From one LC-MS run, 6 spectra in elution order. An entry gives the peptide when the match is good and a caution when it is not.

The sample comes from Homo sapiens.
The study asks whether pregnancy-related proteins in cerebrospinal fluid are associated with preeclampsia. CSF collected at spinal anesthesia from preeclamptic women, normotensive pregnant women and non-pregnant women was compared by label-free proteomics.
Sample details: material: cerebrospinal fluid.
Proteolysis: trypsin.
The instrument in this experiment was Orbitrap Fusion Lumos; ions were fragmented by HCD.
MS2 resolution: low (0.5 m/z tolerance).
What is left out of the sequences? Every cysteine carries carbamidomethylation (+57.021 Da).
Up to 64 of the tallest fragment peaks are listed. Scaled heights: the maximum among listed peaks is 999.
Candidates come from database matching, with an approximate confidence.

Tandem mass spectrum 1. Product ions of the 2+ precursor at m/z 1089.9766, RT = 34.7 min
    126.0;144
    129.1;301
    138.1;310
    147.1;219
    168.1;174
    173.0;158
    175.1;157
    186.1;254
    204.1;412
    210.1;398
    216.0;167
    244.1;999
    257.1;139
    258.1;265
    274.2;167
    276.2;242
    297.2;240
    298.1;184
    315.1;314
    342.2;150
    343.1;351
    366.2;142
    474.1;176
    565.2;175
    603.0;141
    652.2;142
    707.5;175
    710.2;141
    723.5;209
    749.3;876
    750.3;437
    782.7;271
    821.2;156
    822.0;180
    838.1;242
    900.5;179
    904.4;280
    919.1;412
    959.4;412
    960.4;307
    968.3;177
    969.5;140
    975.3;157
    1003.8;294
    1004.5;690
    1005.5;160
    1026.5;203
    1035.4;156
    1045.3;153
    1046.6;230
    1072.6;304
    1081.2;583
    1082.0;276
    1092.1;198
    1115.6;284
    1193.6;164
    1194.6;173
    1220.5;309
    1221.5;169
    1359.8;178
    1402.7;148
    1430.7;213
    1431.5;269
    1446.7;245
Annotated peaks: no assignments
Shortlist: none found

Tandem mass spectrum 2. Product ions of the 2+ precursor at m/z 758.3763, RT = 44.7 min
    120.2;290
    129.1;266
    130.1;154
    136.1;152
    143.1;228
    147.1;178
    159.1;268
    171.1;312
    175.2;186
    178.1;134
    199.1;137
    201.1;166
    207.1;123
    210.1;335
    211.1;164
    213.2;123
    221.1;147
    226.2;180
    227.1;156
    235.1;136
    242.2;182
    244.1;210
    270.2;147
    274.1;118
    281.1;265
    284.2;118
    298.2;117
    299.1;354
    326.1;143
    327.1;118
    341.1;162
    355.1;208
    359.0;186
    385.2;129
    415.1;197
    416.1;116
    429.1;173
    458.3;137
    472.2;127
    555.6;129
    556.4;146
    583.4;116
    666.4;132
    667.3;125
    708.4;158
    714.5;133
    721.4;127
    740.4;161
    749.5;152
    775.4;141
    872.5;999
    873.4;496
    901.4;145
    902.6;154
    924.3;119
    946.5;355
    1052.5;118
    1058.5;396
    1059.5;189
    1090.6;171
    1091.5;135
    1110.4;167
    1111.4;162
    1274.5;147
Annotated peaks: 175.2 y1+, 775.4 y7+, 872.5 y8+, 1058.5 y9+, 1274.5 y11+, 171.1 b2+, 242.2 b3+, 458.3 b5+, 143.1 a2+, 749.5 p-H2O++, 159.1 W immonium, 873.4 y8+ isotope, 1059.5 y9+ isotope
Shortlist:
  AVASQ(deam)WPEELASAR, fair

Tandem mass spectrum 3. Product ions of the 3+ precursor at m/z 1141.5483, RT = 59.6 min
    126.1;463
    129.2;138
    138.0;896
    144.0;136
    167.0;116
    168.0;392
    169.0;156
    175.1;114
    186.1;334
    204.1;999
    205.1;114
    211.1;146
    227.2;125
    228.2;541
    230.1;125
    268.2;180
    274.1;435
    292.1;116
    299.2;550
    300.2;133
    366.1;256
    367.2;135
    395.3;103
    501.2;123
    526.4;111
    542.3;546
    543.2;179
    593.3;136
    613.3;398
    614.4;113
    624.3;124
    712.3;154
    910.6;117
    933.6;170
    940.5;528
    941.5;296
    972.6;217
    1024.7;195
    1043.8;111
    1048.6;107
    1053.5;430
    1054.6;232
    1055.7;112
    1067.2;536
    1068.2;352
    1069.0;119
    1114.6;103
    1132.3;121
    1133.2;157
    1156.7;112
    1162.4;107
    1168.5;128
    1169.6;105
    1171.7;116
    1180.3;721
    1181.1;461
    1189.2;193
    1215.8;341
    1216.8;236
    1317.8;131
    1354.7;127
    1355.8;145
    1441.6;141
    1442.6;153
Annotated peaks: 175.1 y1+, 274.1 y2+, 542.3 y5+, 613.3 y6+, 712.3 y7+, 940.5 y9+, 1053.5 y10+, 1168.5 y11+, 1354.7 y13+, 1441.6 y14+, 933.6 y18++, 1067.2 y21++, 1180.3 y23++, 1215.8 y24++, 1317.8 y26++, 228.2 b2+, 299.2 b3+, 526.4 b5+, 1355.8 b26++, 211.1 b2-NH3+, 624.3 b6-NH3+, 543.2 y5+ isotope, 614.4 y6+ isotope, 941.5 y9+ isotope, 1054.6 y10+ isotope, 1169.6 y11+ isotope, 1442.6 y14+ isotope
Shortlist:
  VQALNDM(ox)GFAPEPAVVMGHSGEDLPMVAPGNVR isolated at M+1, fair
  VQALN(deam)DM(ox)GFAPEPAVVMGHSGEDLPMVAPGNVR, speculative

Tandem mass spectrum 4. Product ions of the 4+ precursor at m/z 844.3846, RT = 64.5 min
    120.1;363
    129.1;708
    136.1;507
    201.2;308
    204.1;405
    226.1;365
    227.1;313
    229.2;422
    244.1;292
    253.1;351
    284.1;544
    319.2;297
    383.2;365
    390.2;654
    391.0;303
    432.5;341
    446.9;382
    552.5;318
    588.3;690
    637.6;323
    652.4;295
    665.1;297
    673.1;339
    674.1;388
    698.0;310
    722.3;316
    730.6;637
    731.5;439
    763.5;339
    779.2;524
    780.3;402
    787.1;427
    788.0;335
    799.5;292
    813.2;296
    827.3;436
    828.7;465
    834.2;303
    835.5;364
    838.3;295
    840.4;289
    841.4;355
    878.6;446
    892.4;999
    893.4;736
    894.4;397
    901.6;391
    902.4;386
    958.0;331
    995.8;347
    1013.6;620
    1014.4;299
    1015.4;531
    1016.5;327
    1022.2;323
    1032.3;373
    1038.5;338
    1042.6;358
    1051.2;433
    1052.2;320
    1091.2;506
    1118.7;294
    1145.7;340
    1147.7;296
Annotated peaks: 204.1 y2+, 319.2 y3+, 652.4 y5+, 1032.3 y8+, 901.6 y15++, 958.0 y16++, 1051.2 y18++, 253.1 b2+, 665.1 b5+, 779.2 b6+, 390.2 b6++, 892.4 b7+, 446.9 b7++, 1118.7 b9+, 588.3 b10++, 838.3 b15++, 129.1 y1-H2O+, 120.1 F immonium, 893.4 b7+ isotope
Shortlist:
  DHN(deam)CHNLPEGVADLTQIDVNVQDHFWDGK, fair
  DHNCHN(deam)LPEGVADLTQIDVNVQDHFWDGK, speculative
The site of the modification is ambiguous.

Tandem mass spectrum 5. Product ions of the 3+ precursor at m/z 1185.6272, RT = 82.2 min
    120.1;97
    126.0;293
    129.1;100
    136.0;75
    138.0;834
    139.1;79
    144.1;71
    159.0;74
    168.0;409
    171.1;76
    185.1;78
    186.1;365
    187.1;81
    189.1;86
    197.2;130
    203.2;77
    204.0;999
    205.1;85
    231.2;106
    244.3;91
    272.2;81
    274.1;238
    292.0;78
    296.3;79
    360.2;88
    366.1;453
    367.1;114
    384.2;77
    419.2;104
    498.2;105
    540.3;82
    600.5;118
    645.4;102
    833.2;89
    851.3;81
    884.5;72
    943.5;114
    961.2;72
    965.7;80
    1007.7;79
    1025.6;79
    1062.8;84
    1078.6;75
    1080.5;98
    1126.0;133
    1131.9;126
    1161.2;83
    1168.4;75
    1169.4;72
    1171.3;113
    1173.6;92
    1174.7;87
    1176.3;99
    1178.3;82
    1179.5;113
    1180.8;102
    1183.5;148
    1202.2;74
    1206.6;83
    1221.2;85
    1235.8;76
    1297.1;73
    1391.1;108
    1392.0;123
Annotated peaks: no assignments
Shortlist: unassigned

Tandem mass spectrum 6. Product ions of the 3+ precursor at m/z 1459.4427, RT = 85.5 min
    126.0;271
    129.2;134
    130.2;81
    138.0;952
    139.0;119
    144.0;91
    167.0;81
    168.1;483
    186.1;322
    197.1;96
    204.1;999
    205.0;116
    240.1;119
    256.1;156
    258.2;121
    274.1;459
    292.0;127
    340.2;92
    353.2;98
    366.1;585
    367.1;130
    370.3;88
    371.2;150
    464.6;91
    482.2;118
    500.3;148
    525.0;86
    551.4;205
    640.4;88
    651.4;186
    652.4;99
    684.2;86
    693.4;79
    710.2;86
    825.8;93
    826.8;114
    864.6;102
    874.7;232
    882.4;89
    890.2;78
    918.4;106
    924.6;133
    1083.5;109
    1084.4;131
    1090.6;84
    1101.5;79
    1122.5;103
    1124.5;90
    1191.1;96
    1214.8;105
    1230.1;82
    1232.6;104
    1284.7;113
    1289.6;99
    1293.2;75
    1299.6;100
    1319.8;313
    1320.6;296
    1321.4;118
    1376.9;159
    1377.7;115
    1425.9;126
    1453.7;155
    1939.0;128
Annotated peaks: 651.4 y5+, 1083.5 y8+, 1191.1 y20++, 1319.8 y22++, 1425.9 y24++, 258.2 b2+, 371.2 b3+, 186.1 b3++, 500.3 b4+, 924.6 b8+, 1124.5 b20++, 240.1 b2-H2O+, 353.2 b3-H2O+, 482.2 b4-H2O+, 693.4 b6-NH3+, 652.4 y5+ isotope
Shortlist:
  EKLEPITLQSGQSLVLPCRPPIGLPPPIIFWMDNSFQR isolated at M+2, fair
  EKLEPITLQ(deam)SGQSLVLPCRPPIGLPPPIIFWMDNSFQR isolated at M+1, speculative
  EKLEPITLQSGQ(deam)SLVLPCRPPIGLPPPIIFWMDNSFQR isolated at M+1, speculative
Either deamidation, or the instrument picked a heavier isotope.